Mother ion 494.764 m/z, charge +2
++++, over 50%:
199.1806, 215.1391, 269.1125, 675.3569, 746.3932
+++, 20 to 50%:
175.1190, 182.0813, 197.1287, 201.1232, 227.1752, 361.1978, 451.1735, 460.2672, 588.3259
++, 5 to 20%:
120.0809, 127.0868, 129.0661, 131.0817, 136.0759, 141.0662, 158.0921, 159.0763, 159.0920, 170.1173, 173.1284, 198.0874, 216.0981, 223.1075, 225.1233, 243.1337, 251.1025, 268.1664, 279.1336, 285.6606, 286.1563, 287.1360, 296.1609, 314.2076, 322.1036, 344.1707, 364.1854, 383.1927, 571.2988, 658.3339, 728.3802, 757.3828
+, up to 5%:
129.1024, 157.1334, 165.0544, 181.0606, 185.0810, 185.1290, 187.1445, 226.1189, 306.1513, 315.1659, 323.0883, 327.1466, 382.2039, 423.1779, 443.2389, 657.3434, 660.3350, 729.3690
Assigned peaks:
175.1190  y1 +R
361.1978  y2 +W
460.2672  y3 +V
588.3259  y4 +Q
675.3569  y5 +S
746.3932  y6 +A
243.1337  b2 +EL
158.0921  y1-NH3
344.1707  y2-NH3
443.2389  y3-NH3
571.2988  y4-NH3
286.1563  y4-NH3++
657.3434  y5-H2O
658.3339  y5-NH3
728.3802  y6-H2O
729.3690  y6-NH3
225.1233  b2-H2O
296.1609  b3-H2O
383.1927  b4-H2O
215.1391  a2
131.0817  internal-AS-CO
141.0662  internal-AS-H2O
157.1334  internal-LA-CO
159.0763  internal-AS
185.1290  internal-LA
198.0874  internal-SQ-H2O
216.0981  internal-SQ
287.1360  internal-ASQ
315.1659  internal-SQV
159.0920  Imm-W
Hits:
- ELASQVWR [0.99]
Modifications: none | Chemical formula: C44H69N13O13 | Calculated mass: 987.5138 Da | Intensity explained: 51% | Bonds covered: 6 of 7 | From protein: RNA helicase (PTSG_07169, F2UE95) | Protein positions: 200-207 | Measured neutral mass: 987.513 Da

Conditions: The protease here was trypsin.